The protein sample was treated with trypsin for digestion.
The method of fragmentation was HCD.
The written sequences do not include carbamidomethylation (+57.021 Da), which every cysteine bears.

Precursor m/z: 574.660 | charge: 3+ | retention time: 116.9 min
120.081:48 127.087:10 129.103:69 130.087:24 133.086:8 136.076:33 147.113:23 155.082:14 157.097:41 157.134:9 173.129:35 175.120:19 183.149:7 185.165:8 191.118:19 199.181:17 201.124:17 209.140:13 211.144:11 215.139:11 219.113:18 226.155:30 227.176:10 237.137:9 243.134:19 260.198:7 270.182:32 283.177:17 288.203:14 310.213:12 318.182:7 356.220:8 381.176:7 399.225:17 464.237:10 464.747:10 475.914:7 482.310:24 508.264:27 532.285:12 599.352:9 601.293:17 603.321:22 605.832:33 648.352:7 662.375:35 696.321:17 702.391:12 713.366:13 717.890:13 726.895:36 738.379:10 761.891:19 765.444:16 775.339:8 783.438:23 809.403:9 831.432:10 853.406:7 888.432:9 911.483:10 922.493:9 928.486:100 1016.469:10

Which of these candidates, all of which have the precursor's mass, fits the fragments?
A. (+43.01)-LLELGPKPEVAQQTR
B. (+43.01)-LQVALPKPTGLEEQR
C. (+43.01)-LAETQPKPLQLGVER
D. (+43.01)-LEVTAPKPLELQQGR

A fits best.

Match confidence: probable, 90%
Annotated peaks: y8 (928.49), a1 (129.10), b1 (157.10), y13^2 (726.90), y12^2 (662.38), y11^2 (605.83), b2 (270.18), int. PK (226.16), y14^2 (783.44), y5 (603.32), int. LE (243.13), y1 (175.12), b3 (399.23), int. GPK (283.18), int. GP (155.08), y13-H2O^2 (717.89), y6 (702.39), y4 (532.29), int. LE-CO (215.14), y8^2 (464.75), y7 (831.43), int. GP-CO (127.09), int. LEL (356.22)